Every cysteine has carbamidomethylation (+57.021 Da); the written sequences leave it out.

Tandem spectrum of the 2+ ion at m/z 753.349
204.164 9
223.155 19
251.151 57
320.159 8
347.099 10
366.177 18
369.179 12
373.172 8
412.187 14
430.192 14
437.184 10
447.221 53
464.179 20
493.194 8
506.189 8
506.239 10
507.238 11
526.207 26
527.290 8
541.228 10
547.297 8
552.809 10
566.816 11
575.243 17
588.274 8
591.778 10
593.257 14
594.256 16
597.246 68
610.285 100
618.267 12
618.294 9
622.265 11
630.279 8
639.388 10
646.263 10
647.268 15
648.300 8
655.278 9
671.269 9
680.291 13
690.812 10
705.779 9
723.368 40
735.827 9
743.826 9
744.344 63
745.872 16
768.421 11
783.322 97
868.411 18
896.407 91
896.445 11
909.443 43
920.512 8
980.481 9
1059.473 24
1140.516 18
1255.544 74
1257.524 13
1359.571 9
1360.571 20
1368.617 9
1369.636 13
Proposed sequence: HLDCAWIYGNEK
Estimated probability: 55%
Alternative assignments: HIDCAWIYGNEK [20%]; HLDCAWLYGNEK [20%]
The I/L forms fit the peaks equally well.
Measured neutral mass: 1504.683 Da
Peaks accounted for (best match):
447.221	y4
610.285	y5
723.368	y6
909.443	y7
980.481	y8
1140.516	y9
1255.544	y10
1368.617	y11
251.151	b2
366.177	b3
526.207	b4
597.246	b5
783.322	b6
896.407	b7
1059.473	b8
1359.571	b11
680.291	b11++
373.172	y3-NH3
430.192	y4-NH3
593.257	y5-NH3
223.155	a2
868.411	a7
744.344	prec-H2O++
347.099	int. DCA
464.179	int. YGNE

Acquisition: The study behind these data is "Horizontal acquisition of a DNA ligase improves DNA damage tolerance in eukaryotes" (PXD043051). Sample: Adineta vaga. Conditions of this sample: material: whole animal soluble protein extract. The protease used was trypsin. MS instrument: timsTOF Pro.